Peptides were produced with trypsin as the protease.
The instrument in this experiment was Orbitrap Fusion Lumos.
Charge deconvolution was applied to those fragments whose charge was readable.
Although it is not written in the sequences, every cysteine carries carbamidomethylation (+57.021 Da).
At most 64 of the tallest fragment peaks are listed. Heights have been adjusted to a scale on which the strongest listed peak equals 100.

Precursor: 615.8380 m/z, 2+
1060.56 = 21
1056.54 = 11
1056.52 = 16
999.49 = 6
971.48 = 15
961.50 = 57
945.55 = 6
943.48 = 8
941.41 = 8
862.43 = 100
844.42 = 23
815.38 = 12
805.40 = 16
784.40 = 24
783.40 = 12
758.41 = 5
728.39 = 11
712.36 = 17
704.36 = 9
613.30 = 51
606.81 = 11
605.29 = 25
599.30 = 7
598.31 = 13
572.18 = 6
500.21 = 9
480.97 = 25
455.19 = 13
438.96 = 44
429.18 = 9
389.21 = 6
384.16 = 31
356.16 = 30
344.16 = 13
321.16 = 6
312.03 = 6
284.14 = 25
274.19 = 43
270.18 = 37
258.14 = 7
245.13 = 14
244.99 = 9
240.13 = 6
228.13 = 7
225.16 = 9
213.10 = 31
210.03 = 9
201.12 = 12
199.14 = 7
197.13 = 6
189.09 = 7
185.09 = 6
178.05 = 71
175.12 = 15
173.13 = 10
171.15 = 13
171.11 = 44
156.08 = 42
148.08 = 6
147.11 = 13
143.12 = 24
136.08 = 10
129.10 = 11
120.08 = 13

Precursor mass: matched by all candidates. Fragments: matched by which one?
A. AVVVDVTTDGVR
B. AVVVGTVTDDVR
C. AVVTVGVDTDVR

It is B, AVVVGTVTDDVR. Count of matched b and y ions: 7 for A, 11 for B and 9 for C.

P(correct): 99%
Labelled peaks:
- 143.12: a2
- 171.11: b2
- 175.12: y1
- 240.13: internal-VGT-H2O
- 258.14: internal-VGT
- 270.18: b3
- 274.19: y2
- 389.21: y3
- 605.29: y5
- 704.36: y6
- 805.40: y7
- 844.42: y8-H2O
- 862.43: y8
- 943.48: y9-H2O
- 961.50: y9
- 1060.56: y10